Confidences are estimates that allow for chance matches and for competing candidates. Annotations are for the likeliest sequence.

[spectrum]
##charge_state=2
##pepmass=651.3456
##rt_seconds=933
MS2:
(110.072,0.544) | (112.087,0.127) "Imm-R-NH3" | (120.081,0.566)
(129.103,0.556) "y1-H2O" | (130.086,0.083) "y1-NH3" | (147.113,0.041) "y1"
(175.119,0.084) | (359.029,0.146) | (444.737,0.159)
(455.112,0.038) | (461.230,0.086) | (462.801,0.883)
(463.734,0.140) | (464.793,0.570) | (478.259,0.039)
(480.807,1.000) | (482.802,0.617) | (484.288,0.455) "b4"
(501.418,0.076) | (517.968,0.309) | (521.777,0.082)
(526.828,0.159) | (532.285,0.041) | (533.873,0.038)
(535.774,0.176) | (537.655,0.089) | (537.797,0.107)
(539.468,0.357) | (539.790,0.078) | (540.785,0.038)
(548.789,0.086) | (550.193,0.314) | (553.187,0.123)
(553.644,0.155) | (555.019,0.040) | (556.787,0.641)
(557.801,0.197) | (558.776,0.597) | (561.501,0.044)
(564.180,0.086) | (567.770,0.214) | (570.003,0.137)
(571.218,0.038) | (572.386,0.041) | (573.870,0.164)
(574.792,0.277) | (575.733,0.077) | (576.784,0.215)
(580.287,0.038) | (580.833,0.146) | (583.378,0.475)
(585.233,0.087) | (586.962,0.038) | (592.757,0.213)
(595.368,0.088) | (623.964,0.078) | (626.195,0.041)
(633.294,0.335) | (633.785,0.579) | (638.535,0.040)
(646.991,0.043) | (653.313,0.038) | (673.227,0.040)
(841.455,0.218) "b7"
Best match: RVIDNKDNAEK
ID confidence: 90%
Modifications: none | Calculated mass: 1300.6735 Da | Matched intensity: 11% | Bond coverage: 3 of 10

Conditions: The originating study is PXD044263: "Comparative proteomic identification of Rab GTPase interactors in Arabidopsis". The material is from Arabidopsis thaliana. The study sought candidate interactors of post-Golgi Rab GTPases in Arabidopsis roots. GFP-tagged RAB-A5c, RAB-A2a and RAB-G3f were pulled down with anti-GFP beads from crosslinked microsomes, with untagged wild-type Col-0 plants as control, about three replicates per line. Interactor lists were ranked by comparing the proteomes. Recorded for this sample: strain: Col-0; material: roots; treatment: naphthyl acetic acid; dose: 5 µM; time: 3 days after treatment (17 days growth); medium: 0.3x Murashige and Skoog, 1% sucrose, liquid; extract: anti-GFP co-immunoprecipitation of crosslinked microsomes. Proteolytic enzyme: trypsin. The spectra were recorded on Q Exactive.